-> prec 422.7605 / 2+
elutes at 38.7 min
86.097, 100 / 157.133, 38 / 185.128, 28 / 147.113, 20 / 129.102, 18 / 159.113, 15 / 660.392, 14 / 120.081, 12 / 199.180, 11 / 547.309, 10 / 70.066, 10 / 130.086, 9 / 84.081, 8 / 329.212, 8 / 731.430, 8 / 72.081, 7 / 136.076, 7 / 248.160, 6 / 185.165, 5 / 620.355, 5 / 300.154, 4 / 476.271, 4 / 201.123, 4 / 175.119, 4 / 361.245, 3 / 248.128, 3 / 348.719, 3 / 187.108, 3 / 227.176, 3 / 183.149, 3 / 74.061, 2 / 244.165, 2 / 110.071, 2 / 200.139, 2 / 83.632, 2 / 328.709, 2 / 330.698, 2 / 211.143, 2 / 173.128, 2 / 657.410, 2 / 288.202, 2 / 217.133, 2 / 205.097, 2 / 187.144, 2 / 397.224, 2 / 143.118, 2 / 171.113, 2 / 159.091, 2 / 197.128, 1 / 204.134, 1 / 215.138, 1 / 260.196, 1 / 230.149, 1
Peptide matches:
  LALADLTK	99%
Formula: C38H69N9O12; Theoretical neutral mass: 843.5066 Da; Mass error: -0.1 ppm; Explained intensity: 68%; Backbone bonds with an ion: 7 of 7; Taxon: Psylliodes chrysocephalus; Measured neutral mass: 843.506 Da; Order not fixed by the main ion series: none
Ion assignments: 74.06 [imm(T)] | 84.08 [imm(K-NH3)] | 86.10 [imm(L/I)] | 129.10 [y1-H2O] | 130.09 [y1-NH3] | 147.11 [y1] | 157.13 [a2] | 185.13 [b2] | 187.14 [internal LT-CO] | 197.13 [internal LT-H2O] | 215.14 [internal LT] | 230.15 [y2-H2O] | 248.16 [y2] | 300.15 [internal LAD] | 330.70 [y6 2+] | 361.25 [y3] | 476.27 [y4] | 547.31 [y5] | 660.39 [y6] | 731.43 [y7]

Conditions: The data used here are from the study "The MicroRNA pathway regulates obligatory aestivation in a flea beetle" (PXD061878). The sample was sourced from Psylliodes chrysocephalus. Experimental condition: material: whole body, adult females (pool of 4). Digested with trypsin. Acquired on Q Exactive with HCD.